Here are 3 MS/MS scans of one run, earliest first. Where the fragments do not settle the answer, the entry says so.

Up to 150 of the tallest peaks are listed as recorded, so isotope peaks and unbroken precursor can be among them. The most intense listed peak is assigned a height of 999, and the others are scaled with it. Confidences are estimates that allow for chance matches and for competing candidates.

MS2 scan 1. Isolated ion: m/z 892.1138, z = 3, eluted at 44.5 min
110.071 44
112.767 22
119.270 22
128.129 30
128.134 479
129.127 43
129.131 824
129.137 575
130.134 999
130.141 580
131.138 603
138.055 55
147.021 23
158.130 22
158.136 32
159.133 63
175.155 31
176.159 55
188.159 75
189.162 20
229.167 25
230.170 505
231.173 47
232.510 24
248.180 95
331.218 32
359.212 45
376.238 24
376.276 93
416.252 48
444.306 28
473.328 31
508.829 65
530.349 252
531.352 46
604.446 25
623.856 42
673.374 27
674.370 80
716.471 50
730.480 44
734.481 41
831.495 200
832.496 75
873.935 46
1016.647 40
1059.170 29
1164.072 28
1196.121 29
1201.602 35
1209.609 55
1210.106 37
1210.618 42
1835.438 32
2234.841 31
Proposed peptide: [TMT6plex]-EK[TMT6plex]N[Deamidated]GS[Phospho]EEDDDEK[TMT6plex]PGK[TMT6plex] (90%)
Chemical formula: C98[13C]16H185N22[15N]4O44P | Precursor mass error: +0.1 ppm | Residues whose order the peaks leave open: G4-D8, P13-G14
Peak annotations:
reporter	128.129
reporter	128.134
reporter	129.127
reporter	129.131
reporter	129.137
reporter	130.134
reporter	130.141
reporter	131.138
intact tag	230.170
intact tag isotope	231.173
a_1+	331.218
b_1+	359.212
y_1+	376.276
b_3++	416.252
y_4++	444.306
y_5++	508.829
y_3+	530.349
y_3+ isotope	531.352
y_7++	623.856
b_2+	716.471
b_3+	831.495
b_3+ isotope	832.496
y_5+	1016.647

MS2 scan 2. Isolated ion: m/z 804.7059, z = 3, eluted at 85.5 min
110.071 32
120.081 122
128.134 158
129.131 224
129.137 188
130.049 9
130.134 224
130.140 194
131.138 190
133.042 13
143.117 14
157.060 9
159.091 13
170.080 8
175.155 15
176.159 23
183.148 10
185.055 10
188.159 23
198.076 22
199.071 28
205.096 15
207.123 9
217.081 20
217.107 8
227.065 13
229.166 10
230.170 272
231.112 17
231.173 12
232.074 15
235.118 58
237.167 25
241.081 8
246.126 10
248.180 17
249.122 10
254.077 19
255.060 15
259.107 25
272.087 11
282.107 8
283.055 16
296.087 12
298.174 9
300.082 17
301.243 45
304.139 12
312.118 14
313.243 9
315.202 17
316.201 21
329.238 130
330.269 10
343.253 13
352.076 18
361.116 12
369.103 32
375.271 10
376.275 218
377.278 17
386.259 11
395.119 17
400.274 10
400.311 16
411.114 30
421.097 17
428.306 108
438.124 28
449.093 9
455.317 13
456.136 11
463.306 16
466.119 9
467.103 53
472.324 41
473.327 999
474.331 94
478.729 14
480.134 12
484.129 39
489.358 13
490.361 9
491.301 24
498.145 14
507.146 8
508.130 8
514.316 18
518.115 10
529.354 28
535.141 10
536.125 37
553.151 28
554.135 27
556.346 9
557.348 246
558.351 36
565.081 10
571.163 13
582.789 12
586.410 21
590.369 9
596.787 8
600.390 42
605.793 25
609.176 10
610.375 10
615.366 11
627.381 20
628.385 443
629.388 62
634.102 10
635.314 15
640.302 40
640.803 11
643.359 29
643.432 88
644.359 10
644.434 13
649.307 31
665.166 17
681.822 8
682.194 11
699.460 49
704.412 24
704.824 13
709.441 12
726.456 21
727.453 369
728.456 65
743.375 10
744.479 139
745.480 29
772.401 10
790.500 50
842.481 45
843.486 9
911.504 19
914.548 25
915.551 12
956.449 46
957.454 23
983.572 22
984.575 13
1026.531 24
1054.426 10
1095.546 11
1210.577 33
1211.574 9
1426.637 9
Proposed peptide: [TMT6plex]-VVEAVN[Deamidated]SDS[Phospho]DS[Phospho]EFGIPK[TMT6plex] (90%)
Chemical formula: C93[13C]8H162N20[15N]2O41P2 | Precursor mass error: +0.3 ppm | Residues whose order the peaks leave open: S7-E12
Peak annotations:
immonium F	120.081
reporter	128.134
reporter	129.131
reporter	129.137
reporter	130.134
reporter	130.140
reporter	131.138
FG internal	205.096
intact tag	230.170
intact tag isotope	231.173
y_2++	237.167
a_1+	301.243
b_1+	329.238
y_1+	376.275
y_1+ isotope	377.278
a_2+	400.311
b_2+	428.306
y_2-H2O+	455.317
y_2+	473.327
y_2+ isotope	474.331
a_3+	529.354
b_3+	557.348
b_3+ isotope	558.351
y_3+	586.410
a_4+	600.390
b_4-H2O+	610.375
b_4+	628.385
b_4+ isotope	629.388
y_4+	643.432
y_4+ isotope	644.434
a_5+	699.460
b_5-H2O+	709.441
b_5+	727.453
b_5+ isotope	728.456
y_5+	790.500
b_6+	842.481
b_6+ isotope	843.486
b_7-H2O+	911.504
b_8-H2O+	1026.531

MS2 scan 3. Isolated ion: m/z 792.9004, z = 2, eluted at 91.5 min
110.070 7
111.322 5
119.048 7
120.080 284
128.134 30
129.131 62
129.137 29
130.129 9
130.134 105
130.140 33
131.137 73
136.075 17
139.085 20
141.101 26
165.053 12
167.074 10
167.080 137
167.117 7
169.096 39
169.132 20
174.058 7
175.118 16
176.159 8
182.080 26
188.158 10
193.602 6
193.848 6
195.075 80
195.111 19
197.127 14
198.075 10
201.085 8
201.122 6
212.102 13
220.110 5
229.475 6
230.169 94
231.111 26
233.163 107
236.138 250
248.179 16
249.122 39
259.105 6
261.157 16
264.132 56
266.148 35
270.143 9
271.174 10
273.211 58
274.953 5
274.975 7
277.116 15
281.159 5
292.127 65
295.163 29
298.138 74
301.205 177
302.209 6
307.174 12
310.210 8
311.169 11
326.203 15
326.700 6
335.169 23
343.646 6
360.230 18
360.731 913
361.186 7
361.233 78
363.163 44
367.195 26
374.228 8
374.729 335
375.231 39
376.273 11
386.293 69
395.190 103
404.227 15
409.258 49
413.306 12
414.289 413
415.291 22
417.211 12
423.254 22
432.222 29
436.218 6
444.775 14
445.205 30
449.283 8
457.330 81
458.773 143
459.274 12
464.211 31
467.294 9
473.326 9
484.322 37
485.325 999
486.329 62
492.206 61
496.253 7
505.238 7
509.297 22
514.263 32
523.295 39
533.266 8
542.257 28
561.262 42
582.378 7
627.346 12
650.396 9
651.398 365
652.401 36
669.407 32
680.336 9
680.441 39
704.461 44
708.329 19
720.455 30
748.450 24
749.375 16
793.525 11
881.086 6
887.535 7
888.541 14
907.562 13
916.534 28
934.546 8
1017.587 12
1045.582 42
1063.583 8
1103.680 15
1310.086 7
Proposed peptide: none found

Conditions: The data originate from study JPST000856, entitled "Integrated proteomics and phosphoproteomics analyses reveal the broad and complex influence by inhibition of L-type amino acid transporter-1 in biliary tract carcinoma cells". Sample origin: Homo sapiens. Recorded for this sample: strain: KKU-100; material: biliary tract cancer cells; extract: IMAC phosphopeptide enrichment. Cleavage enzyme: trypsin. Spectrometer: Q Exactive.